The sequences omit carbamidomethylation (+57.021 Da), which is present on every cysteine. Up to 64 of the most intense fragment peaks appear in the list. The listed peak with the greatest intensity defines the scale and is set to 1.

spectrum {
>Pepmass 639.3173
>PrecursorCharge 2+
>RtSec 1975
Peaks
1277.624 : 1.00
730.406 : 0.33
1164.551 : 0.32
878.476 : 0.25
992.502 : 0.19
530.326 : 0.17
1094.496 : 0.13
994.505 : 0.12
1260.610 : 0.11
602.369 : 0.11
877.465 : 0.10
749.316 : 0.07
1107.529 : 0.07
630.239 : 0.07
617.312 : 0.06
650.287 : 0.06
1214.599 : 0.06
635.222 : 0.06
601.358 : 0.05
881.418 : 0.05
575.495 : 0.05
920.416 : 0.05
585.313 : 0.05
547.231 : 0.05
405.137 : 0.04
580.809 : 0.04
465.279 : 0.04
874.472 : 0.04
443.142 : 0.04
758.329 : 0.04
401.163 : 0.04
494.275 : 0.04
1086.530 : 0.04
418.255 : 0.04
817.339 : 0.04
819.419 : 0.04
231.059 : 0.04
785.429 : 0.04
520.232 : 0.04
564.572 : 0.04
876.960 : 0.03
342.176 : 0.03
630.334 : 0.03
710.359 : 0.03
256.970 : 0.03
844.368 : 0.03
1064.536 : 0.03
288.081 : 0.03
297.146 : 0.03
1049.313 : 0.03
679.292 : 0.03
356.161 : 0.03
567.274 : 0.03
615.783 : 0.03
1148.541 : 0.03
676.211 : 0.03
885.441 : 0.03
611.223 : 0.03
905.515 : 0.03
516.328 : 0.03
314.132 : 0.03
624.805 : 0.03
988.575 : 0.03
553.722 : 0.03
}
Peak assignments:
- 530.326: y4
- 601.358: y5
- 730.406: y6
- 877.465: y7
- 992.502: y8
- 1107.529: y9
- 1164.551: y10
- 401.163: b4
- 1277.624: p
- 288.081: GDD internal
Sequences that fit:
1. IGDDFEALELR - almost certain, 99%
Modifications: none | Molecular formula: C56H88N14O20 | Calculated monoisotopic mass: 1276.6299 Da | Precursor error: -7.7 ppm | Intensity explained: 46% | Bonds covered: 7 of 10 | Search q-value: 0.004 | Source protein: CUE domain-containing protein (PDIGIT_LOCUS131, A0A9W4U2E6) | Protein's organism: Periconia digitata | Neutral mass: 1276.620 Da | Specificity: one end was not made by the enzyme | Order not shown by the fragments: L8-R11

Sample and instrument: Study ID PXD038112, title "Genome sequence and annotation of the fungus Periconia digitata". The sample analysed here came from Periconia digitata. The sample: strain: Y3 (CNCM I-4278); material: mycelium. The protease here was trypsin. Which instrument? timsTOF Pro.